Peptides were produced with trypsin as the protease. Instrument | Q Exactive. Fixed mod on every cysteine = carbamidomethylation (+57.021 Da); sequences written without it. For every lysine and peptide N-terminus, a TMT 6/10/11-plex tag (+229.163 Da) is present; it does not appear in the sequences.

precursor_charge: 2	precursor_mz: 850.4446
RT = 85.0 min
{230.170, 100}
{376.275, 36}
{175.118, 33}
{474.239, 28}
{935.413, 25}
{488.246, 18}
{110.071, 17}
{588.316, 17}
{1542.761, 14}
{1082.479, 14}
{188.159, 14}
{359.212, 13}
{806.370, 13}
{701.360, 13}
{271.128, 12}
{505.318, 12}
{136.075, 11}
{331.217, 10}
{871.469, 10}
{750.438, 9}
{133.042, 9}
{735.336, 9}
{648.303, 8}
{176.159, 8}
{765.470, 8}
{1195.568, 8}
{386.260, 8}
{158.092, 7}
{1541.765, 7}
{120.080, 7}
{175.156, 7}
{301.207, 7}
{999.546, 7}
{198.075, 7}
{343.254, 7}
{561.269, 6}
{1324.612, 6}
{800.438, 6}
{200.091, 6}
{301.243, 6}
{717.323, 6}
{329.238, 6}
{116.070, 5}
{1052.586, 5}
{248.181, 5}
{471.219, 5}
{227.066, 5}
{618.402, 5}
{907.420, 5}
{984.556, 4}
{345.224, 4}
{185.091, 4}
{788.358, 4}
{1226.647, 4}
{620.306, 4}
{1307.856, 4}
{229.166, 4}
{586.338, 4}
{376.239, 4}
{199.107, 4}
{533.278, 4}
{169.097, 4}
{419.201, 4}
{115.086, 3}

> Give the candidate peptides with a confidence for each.
EDSSSAEFLEK 99%

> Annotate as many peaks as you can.
376.275 → y1
505.318 → y2
618.402 → y3
765.470 → y4
1052.586 → y7
1226.647 → y9
359.212 → b1
474.239 → b2
561.269 → b3
648.303 → b4
735.336 → b5
806.370 → b6
935.413 → b7
1082.479 → b8
1195.568 → b9
1324.612 → b10
717.323 → b5-18
788.358 → b6-18
331.217 → a1
533.278 → a3
620.306 → a4
907.420 → a7
120.080 → immonium F
230.170 → cleaved tag

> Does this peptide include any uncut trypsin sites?
Zero.

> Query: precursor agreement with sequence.
Calculated m/z 850.4432 implies an error of +1.7 ppm.